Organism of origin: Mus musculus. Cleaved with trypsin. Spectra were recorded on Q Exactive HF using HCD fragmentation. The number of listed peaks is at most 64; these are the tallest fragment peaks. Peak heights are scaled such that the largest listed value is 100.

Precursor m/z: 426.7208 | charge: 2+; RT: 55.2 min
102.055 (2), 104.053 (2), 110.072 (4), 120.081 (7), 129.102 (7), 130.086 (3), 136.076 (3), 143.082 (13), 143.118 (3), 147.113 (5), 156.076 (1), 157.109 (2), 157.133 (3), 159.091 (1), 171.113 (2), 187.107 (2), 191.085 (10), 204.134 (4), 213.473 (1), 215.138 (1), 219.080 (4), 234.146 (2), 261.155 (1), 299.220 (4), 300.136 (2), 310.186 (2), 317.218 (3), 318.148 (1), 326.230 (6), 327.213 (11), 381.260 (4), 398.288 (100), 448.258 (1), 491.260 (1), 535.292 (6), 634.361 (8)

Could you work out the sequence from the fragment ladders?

Since the precursor at m/z 426.7208 has charge 2+, its neutral mass is 851.427 Da.

Here is the y series, read from the C-terminus and starting from water plus a proton (19.018):
y1 147.113: +128.095 = K
y2 204.134: +57.021 = G
y3 317.218: +113.084 = L/I
y4 448.258: +131.040 = M
y5 535.292: +87.034 = S
y6 634.361: +99.069 = V
From the final y ion to the full peptide (MH+): 218.07 = possibly A + M(+15.99), or M + S

b series, reading in from the N-terminus, initial value a proton (1.007):
b2 219.080: +218.073 = possibly A + M(+15.99), or M + S
b3 318.148: +99.068 = V

The steps fix [218.073 Da]VSMLGK, where a mass stands for residues that they leave open. Mass does not tell L from I, so L stands for either.

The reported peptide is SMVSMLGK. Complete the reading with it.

SM accounts for the 218.073 gap (calc. 218.073).
The peptide's calculated mass is 851.424 Da.

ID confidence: 99%
Explained peaks: imm M (104.053), y1-H2O+ (129.102), y1-NH3+ (130.086), y1+ (147.113), y2-NH3+ (187.107), a2+ (191.085), y2+ (204.134), b2+ (219.080), b3-H2O+ (300.136), y3+ (317.218), b3+ (318.148), y4+ (448.258), y5+ (535.292), y6+ (634.361)